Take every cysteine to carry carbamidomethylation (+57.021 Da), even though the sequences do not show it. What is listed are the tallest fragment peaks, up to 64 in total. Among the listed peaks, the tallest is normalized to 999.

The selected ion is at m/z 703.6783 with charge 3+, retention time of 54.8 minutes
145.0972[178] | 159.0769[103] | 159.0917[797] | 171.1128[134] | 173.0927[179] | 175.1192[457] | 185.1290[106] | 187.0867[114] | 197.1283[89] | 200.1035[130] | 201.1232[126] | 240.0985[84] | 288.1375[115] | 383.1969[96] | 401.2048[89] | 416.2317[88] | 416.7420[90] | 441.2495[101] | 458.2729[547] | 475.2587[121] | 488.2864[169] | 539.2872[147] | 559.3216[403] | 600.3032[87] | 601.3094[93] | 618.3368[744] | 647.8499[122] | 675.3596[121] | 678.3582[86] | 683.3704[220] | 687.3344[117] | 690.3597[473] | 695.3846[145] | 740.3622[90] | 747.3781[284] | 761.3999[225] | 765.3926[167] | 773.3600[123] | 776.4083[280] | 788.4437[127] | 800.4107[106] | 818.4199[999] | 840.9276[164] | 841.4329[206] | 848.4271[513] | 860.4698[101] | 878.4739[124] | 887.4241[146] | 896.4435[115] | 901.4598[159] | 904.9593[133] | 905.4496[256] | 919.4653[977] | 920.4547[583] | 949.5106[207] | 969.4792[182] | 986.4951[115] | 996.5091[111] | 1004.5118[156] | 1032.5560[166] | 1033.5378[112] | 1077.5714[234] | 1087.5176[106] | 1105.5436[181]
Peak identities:
- y8, 818.4199
- y9, 919.4653
- imm(W), 159.0917
- y4, 458.2729
- y6, 690.3597
- y1, 175.1192
- y5, 559.3216
- b9, 905.4496
- y7, 761.3999
- y10, 1105.5436
- int. TA, 173.0927
- int. TA-CO, 145.0972
- y9-H2O, 901.4598
- b10, 1004.5118
- b9-H2O, 887.4241
- b2, 171.1128
- int. AQ, 200.1035
- b10-H2O, 986.4951
- y17-H2O++, 896.4435
- y8-H2O, 800.4107
- int. GT, 159.0769
- y4-NH3, 441.2495
- b4-H2O, 383.1969
- b8-H2O, 740.3622
- int. PV, 197.1283
- b4, 401.2048
- b6, 600.3032
Assignment: LGETAQGTFVWTGAMTPVSR
Estimated probability: 90%
Other candidates: none close
Mods: none; Elemental formula: C93H145N25O29S; Backbone bonds with an ion: 12 of 19; Source protein: Glucosidase (FRAAL3656, Q0RJL3); Location: 54-73; Measured neutral mass: 2108.013 Da; Stretches of unproven order: L1-G2, E3-T4, A5-Q6, G7-F9, P17-S19

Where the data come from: Organism(s): Frankia alni ACN14a. Sample conditions: strain: ACN14a. Cleaved with trypsin. The instrument was Q Exactive.